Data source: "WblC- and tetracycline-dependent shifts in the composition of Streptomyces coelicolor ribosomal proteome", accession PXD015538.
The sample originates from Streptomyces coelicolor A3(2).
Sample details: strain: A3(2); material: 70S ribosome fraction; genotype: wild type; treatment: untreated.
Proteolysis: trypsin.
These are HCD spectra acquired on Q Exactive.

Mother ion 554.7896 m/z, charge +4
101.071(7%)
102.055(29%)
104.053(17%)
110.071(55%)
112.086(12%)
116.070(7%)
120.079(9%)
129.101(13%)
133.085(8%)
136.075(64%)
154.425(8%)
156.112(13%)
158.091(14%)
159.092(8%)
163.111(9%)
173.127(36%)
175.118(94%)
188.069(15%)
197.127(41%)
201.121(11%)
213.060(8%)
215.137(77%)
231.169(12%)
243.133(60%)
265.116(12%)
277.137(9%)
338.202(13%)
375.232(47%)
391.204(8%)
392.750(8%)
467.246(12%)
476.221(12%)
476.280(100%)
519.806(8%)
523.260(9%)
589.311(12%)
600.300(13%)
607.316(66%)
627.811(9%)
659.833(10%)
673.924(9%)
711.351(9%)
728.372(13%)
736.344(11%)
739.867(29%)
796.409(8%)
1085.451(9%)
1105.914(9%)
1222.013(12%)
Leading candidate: ELLEYLHRQEQGLMTSIR
Probability: 90%
Modified residues: none; Error: -5.7 ppm; Explained intensity: 73%; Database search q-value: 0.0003; Protein's organism: Streptomyces coelicolor
Assigned peaks:
m/z 476.28: y4
m/z 175.12: y1
m/z 215.14: a2
m/z 607.32: y5
m/z 136.08: imm Y
m/z 243.13: b2
m/z 110.07: imm H
m/z 375.23: y3
m/z 173.13: internal SI-28
m/z 102.06: a1
m/z 739.87: b12-18^2+
m/z 104.05: imm M
m/z 158.09: y1-17
m/z 338.20: b3-18
m/z 728.37: y12^2+
m/z 589.31: y5-18
m/z 112.09: imm R-17
m/z 467.25: b4-18
m/z 201.12: internal SI
m/z 711.35: b11-18^2+
m/z 796.41: b13-18^2+
m/z 101.07: imm Q